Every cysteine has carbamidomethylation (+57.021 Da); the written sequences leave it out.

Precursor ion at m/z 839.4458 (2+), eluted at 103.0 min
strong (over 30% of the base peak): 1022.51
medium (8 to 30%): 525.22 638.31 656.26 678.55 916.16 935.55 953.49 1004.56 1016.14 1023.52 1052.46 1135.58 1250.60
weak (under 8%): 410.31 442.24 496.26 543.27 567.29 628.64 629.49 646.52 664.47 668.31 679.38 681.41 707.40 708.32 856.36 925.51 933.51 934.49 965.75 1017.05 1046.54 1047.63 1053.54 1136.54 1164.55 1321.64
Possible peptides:
#1 TIAAADLPTVGTAGTYR - 99%
Mods: none; Calculated mass: 1676.8733 Da; Explained intensity: 72%; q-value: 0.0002; From protein: Cell wall surface anchor family protein (Bd2582, Q6MK32); Residues: 952-968; Species: Bdellovibrio bacteriovorus
Peak annotations:
mz,ion
410.31,b5-H2O
496.26,y4
525.22,b6-H2O
543.27,b6
567.29,y5
638.31,b7-H2O
656.26,b7
668.31,y6
707.40,y7-H2O
935.55,b10-H2O
953.49,b10
1004.56,y10-H2O
1022.51,y10
1023.52,y10+i
1135.58,y11
1136.54,y11+i
1164.55,b13-H2O
1250.60,y12
1321.64,y13

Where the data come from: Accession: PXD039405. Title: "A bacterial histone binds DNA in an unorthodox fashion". Sample conditions: organism: Bdellovibrio bacteriovorus; material: cells; extract: sucrose gradient top fraction (soluble cytosolic proteins); method: LTQ Orbitrap Velos, CID, 120 min stepped gradient. Proteins were proteolysed with trypsin. Ions fragmented via CID. The fragment scans are low resolution (about ±0.5 m/z).